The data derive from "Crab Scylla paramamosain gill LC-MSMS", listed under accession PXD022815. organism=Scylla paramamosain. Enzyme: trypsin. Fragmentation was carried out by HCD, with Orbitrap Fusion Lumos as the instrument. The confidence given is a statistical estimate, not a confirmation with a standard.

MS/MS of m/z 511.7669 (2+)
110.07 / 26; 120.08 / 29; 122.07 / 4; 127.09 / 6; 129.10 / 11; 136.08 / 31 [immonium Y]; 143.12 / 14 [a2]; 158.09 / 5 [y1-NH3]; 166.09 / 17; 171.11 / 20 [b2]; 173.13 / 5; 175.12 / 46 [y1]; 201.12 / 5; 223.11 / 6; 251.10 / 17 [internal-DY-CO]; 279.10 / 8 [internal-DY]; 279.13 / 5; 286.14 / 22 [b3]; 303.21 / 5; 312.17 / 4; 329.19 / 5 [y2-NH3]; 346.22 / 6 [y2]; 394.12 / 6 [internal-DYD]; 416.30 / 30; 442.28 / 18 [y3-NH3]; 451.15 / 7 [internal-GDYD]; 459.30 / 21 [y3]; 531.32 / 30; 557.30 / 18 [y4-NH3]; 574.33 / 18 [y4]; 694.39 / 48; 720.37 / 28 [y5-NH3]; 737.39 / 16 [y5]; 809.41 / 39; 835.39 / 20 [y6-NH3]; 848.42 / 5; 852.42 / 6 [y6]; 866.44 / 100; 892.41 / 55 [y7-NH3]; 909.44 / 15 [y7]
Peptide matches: {"LGDYDLK[Carbamyl]R": "90%"}
Modifications: carbamylation on K7; Theoretical neutral mass: 1021.5193 Da; Precursor error: -0.0 ppm; Matched intensity: 51%; Backbone bonds with an ion: 7 of 7; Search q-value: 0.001; Species: Scylla paramamosain; Neutral mass: 1021.519 Da; Residues whose order the peaks leave open: none